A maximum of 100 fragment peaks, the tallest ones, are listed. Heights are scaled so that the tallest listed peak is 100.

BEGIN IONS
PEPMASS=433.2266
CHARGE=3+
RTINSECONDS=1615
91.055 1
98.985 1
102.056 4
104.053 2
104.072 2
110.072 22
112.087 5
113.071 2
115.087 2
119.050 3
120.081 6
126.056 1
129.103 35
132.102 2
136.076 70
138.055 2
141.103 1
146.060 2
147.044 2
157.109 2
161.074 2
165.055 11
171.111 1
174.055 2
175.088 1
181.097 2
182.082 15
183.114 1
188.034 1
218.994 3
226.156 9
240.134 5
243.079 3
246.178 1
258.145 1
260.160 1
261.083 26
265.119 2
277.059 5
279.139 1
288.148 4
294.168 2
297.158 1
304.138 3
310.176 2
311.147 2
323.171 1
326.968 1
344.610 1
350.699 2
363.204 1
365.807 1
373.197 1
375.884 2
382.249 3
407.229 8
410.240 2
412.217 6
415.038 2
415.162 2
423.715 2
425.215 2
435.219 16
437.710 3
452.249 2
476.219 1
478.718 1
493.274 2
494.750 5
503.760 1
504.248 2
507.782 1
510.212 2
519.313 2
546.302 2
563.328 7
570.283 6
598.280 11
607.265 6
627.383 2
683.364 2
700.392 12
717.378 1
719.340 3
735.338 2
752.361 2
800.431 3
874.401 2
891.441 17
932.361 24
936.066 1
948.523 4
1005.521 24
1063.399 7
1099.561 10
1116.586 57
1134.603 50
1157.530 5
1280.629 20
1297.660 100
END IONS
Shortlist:
1. RMFYHRPKY - high, 99%
Formula: C61H88N18O12S
Share of listed intensity explained: 54%
Bond coverage: 7 of 8
Source protein: ATP-binding cassette sub-family D member 1 (ABCD1, P33897)
Residues: 617-625
Observed mass: 1296.658 Da
Ion assignments:
m/z 104.053: imm. M
m/z 110.072: imm. H
m/z 112.087: imm. R-NH3
m/z 120.081: imm. F
m/z 136.076: imm. Y
m/z 182.082: y1
m/z 288.148: b2
m/z 310.176: y2
m/z 350.699: y5 2+
m/z 407.229: y3
m/z 423.715: y6-NH3 2+
m/z 435.219: b3
m/z 437.710: b6-NH3 2+
m/z 494.750: b7 2+
m/z 519.313: int(HRPK)
m/z 546.302: y4-NH3
m/z 563.328: y4
m/z 570.283: a4
m/z 598.280: b4
m/z 683.364: y5-NH3
m/z 700.392: y5
m/z 735.338: b5
m/z 874.401: b6-NH3
m/z 891.441: b6
m/z 1099.561: b8-NH3
m/z 1116.586: b8
m/z 1297.660: prec

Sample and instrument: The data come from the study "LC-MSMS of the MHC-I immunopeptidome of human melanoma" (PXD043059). Sample: Homo sapiens. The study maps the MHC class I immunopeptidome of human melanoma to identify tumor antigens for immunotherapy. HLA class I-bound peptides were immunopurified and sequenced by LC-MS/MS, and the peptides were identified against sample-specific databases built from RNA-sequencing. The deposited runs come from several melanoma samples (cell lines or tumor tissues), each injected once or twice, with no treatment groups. Conditions of this sample: extract: MHC class I immunoprecipitated peptides. The spectra come from peptides that were not subjected to protease digestion. What were the spectra measured on? orbitrap.